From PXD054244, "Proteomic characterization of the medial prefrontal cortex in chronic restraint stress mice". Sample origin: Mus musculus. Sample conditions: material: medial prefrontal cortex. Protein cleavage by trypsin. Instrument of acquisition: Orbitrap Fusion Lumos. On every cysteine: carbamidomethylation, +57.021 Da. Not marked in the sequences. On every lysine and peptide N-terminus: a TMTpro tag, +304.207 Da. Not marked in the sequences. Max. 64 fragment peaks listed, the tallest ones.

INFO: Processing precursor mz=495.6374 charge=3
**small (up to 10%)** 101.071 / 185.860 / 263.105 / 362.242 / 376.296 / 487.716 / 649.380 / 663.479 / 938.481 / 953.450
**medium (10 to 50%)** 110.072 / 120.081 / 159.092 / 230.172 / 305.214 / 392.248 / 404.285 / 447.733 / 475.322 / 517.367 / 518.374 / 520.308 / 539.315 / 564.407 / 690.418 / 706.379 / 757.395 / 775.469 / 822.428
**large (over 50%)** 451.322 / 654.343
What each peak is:
ion	m/z
b3+	654.34
y1+	451.32
b5+	822.43
y2+	564.41
b1+	392.25
b2+	539.32
imm. F	120.08
tag ion	305.21
y3+	663.48
internal FD	263.11
Top candidate: SFDPAVLK (99%)
PTMs: only the fixed ones
Calculated monoisotopic mass: 1483.8896 Da
Error: +0.5 ppm
Cleavages seen: 6 of 7
Protein match: Alpha-ketoglutarate-dependent dioxygenase FTO (Fto, Q8BGW1)
Location: 355-362
Observed mass: 1483.890 Da